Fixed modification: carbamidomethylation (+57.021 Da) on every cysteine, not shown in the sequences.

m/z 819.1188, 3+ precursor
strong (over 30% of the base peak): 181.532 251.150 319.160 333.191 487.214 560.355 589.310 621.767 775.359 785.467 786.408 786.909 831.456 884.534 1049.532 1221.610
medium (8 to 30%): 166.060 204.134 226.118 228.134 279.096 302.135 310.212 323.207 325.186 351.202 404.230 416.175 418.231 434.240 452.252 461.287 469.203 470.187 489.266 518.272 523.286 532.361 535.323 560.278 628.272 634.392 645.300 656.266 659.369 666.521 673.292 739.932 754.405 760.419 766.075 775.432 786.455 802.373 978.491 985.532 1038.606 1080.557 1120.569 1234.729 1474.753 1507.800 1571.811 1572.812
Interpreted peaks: 204.13 (y_2 +GK), 319.16 (y_3 +N(+0.98)), 418.23 (y_4 +V), 489.27 (y_5 +A), 659.37 (y_7 +GL), 760.42 (y_8 +T), 831.46 (y_9 +A), 978.49 (y_10 +M(+15.99)), 1049.53 (y_11 +A), 1120.57 (y_12 +A), 1221.61 (y_13 +T), 1474.75 (y_16 +GPV), 1571.81 (y_17 +P), 786.41 (y_17(2+)), 251.15 (b_2 +IH), 461.29 (b_4 +PL), 560.36 (b_5 +V), 785.47 (b_7 +PQ), 884.53 (b_8 +V), 1038.61 (b_10 +PG), 1234.73 (b_12 +PV), 302.14 (y_3-NH3), 985.53 (y_11-CH4SO), 754.41 (y_17-CH4SO(2+)), 532.36 (a_5), 226.12 (int. PQ), 228.13 (int. QV), 310.21 (int. PLV), 325.19 (int. VPQ), 351.20 (int. VPGP), 452.25 (int. PGPVT), 523.29 (int. PGPVTA), 535.32 (int. PLVPQ), 634.39 (int. PLVPQV), 786.91 (y_17(2+) isotope), 1572.81 (y_17 isotope)
Proposed sequence: IHPLVPQVPGPVTAAM(+15.99)ATGLAVN(+0.98)GK
ID confidence: 99%
Mods: oxidation on M16 and deamidation on N23
Formula: C110H183N29O32S
Cleavages seen: 18 of 24
Species: Homo sapiens

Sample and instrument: organism=Homo sapiens. The sample: strain: JVM2; material: nuclear protein extract; genotype: BioID2-SOX11 fusion; treatment: doxycycline 0.1 ug/mL and biotin 50 uM; time: 24 h; extract: streptavidin pull-down of biotinylated proteins. The protease here was trypsin. Instrument used: Orbitrap Fusion Lumos. Fragmentation used: HCD.